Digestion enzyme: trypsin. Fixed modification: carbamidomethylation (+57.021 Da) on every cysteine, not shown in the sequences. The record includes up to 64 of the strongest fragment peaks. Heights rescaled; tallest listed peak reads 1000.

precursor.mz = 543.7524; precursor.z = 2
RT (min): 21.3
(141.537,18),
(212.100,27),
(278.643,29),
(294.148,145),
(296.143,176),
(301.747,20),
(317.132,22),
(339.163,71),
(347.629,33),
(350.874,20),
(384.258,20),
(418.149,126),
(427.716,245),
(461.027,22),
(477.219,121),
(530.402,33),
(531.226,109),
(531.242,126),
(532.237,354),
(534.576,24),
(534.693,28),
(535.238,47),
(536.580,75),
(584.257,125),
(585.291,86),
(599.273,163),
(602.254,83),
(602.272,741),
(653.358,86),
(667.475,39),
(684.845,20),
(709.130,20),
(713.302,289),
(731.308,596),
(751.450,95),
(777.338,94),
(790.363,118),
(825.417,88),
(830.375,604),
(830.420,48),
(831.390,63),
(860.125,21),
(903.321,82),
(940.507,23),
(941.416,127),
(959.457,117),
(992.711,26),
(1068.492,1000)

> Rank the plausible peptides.
QQVEALY(+79.97)R, very strong

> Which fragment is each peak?
| m/z | ion |
|---|---|
| 339.163 | b3-NH3 |
| 418.149 | y2 |
| 531.226 | y3 |
| 535.238 | prec-NH3^2 |
| 584.257 | y4-H2O |
| 602.272 | y4 |
| 713.302 | y5-H2O |
| 731.308 | y5 |
| 830.375 | y6 |
| 941.416 | y7-NH3 |

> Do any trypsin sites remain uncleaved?
None present.

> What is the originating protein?
Small ribosomal subunit protein uS2m (MRPS2, Q9Y399), residues 265 to 272.